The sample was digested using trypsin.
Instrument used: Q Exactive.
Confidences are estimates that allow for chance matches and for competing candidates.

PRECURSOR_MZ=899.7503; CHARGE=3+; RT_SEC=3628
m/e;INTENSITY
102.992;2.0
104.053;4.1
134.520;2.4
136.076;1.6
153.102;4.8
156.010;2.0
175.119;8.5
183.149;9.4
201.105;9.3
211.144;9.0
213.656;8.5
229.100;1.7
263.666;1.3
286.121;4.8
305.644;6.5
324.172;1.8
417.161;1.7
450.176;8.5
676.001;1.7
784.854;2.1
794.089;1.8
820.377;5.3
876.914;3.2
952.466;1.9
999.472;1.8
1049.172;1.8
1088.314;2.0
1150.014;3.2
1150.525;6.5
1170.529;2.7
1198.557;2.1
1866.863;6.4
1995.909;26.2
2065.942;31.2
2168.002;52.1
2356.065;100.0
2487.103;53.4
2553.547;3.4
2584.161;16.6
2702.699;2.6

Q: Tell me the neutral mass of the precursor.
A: 2696.229 Da, from (m/z − 1.00728) × 3.

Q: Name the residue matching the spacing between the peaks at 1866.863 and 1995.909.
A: The difference is 129.046, which corresponds to glutamate (E), residue mass 129.043.

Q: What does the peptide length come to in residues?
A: Its length is 23 residues.

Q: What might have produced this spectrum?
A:
1. LPMGMTAENLAAK(ac)YNISREDC(cam)DR (confident, 99%)

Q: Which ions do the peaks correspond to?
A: 104.05 = imm M; 136.08 = imm Y; 175.12 = y1; 183.15 = a2; 201.11 = PM-CO internal; 211.14 = b2; 229.10 = PM internal; 286.12 = PMG internal; 324.17 = b3-H2O; 417.16 = y6-NH3²⁺; 450.18 = y3; 784.85 = y12²⁺; 820.38 = y13²⁺; 876.91 = y14²⁺; 1150.01 = y19²⁺; 1150.53 = y19²⁺ 13C; 1866.86 = y15; 1995.91 = y16; 2168.00 = y18; 2356.07 = y20; 2487.10 = y21; 2584.16 = y22

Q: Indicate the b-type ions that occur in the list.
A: b2.

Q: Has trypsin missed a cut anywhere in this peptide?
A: The peptide has 1, after R18.

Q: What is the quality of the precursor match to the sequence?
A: The m/z should be 899.7525 in theory, so the error is -2.4 ppm.